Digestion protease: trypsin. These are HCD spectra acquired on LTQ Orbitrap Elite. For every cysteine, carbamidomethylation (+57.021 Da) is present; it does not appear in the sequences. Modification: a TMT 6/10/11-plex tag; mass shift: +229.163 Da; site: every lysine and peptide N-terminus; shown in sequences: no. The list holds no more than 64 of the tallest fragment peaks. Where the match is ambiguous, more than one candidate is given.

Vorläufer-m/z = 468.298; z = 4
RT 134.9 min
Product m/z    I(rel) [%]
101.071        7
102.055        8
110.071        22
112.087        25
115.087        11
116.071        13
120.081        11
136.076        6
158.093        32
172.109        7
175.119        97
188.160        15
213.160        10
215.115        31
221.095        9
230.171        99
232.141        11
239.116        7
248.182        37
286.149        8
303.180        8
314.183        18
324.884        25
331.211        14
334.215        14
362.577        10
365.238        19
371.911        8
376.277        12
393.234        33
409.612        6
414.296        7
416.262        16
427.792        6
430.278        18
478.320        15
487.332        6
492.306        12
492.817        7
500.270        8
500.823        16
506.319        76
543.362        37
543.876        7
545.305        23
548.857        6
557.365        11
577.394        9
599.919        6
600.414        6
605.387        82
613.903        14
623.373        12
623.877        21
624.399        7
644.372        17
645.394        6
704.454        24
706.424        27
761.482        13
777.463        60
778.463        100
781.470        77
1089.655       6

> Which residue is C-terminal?
Arginine, symbol R.

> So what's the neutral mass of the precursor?
1869.163 Da, where the mass equals 4 times (m/z − 1.00728).

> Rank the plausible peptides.
1. RKQELLVEIQR	0.99

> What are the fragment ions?
101.071 imm(Q) | 102.055 imm(E) | 112.087 imm(R-NH3) | 158.093 y1-NH3 | 175.119 y1 | 230.171 cleaved tag | 286.149 y2-NH3 | 303.180 y2 | 334.215 b4^3+ | 371.911 b5^3+ | 416.262 y3 | 492.306 b4-NH3^2+ | 500.823 b4^2+ | 545.305 y4 | 557.365 b5^2+ | 605.387 b6-NH3^2+ | 613.903 b6^2+ | 644.372 y5

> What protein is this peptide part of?
Cytohesin-2 (Cyth2, P63034), residues 25 to 35.